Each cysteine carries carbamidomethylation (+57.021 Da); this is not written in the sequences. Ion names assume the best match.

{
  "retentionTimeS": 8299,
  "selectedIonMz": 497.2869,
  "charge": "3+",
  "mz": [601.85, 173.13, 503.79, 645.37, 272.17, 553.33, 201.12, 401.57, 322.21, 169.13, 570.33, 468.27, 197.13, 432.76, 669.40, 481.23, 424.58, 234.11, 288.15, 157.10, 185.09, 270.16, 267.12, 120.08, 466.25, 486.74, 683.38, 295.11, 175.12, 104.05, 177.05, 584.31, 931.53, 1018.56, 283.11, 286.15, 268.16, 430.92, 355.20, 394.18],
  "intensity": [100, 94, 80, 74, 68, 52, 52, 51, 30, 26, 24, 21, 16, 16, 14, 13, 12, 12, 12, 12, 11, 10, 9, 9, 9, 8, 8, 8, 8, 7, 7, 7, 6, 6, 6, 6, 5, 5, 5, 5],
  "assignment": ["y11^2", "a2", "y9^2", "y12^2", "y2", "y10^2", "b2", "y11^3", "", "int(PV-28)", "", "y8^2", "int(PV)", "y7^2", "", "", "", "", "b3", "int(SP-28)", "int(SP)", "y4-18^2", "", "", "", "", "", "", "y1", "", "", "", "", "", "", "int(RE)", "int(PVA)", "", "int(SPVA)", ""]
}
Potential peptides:
1. SLSPVAAPPLREPR [0.99]
Mass error: -1.6 ppm | Backbone bonds with an ion: 8 of 13 | From protein: Putative RNA-binding protein 15B (RBM15B, Q8NDT2) | Residues: 265-278 | Precursor neutral mass: 1488.839 Da

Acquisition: Sample organism: Homo sapiens. Recorded for this sample: strain: K562; material: nuclei; treatment: UV crosslinking; dose: 0.4 J/cm2 UVC; extract: serial poly(A) RNA interactome capture; method: nanoLC-MS/MS Q Exactive Plus, data-dependent; fraction: strong anion exchange pH 11. Enzyme: trypsin. The experiment used HCD for fragmentation.